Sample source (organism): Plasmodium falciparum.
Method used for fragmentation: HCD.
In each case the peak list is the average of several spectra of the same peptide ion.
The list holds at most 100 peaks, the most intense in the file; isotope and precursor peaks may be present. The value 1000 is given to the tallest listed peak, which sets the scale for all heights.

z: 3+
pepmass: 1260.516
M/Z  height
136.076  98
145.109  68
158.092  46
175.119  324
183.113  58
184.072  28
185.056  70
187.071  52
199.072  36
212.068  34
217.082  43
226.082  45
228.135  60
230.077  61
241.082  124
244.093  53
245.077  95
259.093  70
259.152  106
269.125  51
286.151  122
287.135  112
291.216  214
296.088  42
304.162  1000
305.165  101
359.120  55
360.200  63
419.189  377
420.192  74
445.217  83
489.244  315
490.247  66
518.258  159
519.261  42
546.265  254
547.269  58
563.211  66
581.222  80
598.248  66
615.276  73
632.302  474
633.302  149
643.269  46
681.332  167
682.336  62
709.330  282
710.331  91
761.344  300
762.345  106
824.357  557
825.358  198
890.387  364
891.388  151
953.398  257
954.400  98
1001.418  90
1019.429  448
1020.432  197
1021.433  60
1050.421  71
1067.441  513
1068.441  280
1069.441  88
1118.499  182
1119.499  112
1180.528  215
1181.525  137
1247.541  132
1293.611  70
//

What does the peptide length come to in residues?
Number of residues: 31.

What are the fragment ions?
175.119: y1 | 304.162: y2 | 419.189: y3 | 518.258: y4 | 632.302: y5 | 761.344: y6 | 890.387: y7 | 1019.429: y8 | 1118.499: y9 | 1247.541: y10 | 259.152: b1 | 360.200: b2 | 489.244: b3 | 546.265: b4 | 709.330: b5 | 824.357: b6 | 953.398: b7 | 1067.441: b8 | 1180.528: b9 | 1293.611: b10 | 158.092: y1-17 | 286.151: y2-18 | 287.135: y2-17 | 615.276: y5-17 | 1001.418: y8-18 | 1050.421: b8-17 | 681.332: a5 | 187.071: EG internal | 217.082: DE-28 internal | 226.082: EN-18 internal | 228.135: NI internal | 230.077: ND internal | 241.082: EE-18 internal | 244.093: EN internal | 245.077: DE internal | 259.093: EE internal | 359.120: DEN internal | 136.076: Imm-Y | 145.109: intact tag | 305.165: y2 isotope | 420.192: y3 isotope | 490.247: b3 isotope | 519.261: y4 isotope | 547.269: b4 isotope | 633.302: y5 isotope | 682.336: a5 isotope | 710.331: b5 isotope | 762.345: y6 isotope | 825.358: b6 isotope | 891.388: y7 isotope | 954.400: b7 isotope | 1020.432: y8 isotope | 1021.433: y8 2nd isotope | 1068.441: b8 isotope | 1069.441: b8 2nd isotope | 1119.499: y9 isotope | 1181.525: b9 isotope

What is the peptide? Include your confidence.
* (itraq4)-NTEGYDENILNDEGNLS(ph)DEGEEVEEENVDER (near certain)

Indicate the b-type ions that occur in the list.
b1, b2, b3, b4, b5, b6, b7, b8, b9 and b10.

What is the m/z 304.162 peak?
mz=304.162; ion=y2; description=the last 2 residues (ER), charge 1+

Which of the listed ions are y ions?
y1, y2, y3, y4, y5, y6, y7, y8, y9 and y10.